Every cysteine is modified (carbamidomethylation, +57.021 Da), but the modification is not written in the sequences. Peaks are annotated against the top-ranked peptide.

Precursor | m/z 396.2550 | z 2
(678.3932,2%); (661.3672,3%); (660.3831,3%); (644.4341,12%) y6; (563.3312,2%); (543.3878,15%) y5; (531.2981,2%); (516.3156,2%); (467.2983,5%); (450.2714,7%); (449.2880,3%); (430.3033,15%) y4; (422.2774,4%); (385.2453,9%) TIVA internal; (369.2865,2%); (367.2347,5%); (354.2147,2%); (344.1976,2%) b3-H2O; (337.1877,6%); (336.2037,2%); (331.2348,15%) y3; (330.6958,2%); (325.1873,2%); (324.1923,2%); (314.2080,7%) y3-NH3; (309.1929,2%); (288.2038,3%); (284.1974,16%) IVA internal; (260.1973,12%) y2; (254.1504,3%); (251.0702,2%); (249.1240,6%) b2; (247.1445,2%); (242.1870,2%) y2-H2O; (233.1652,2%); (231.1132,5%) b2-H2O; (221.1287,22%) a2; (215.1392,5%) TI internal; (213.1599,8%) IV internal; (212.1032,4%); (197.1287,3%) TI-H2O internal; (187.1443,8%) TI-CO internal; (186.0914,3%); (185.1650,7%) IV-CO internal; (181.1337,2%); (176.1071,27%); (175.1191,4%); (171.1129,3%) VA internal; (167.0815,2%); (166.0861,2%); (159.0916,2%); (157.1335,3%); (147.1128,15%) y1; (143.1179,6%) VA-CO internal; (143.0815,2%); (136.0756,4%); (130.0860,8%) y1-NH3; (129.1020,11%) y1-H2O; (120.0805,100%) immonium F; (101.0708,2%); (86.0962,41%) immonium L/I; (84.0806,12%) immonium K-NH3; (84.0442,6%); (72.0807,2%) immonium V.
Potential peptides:
#1 FTIVAIK	high, 99%
PTMs: none | Molecular formula: C39H66N8O9 | Theoretical neutral mass: 790.4953 Da | Error: +0.2 ppm | Matched intensity: 73%

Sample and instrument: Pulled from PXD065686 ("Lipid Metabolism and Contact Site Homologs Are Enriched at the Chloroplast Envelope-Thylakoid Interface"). Sample organism: Lathyrus oleraceus. Recorded for this sample: material: chloroplast membrane fraction; extract: sucrose gradient membrane fraction, in-gel tryptic digest. The proteins had been digested by trypsin. Data were collected on Orbitrap Eclipse.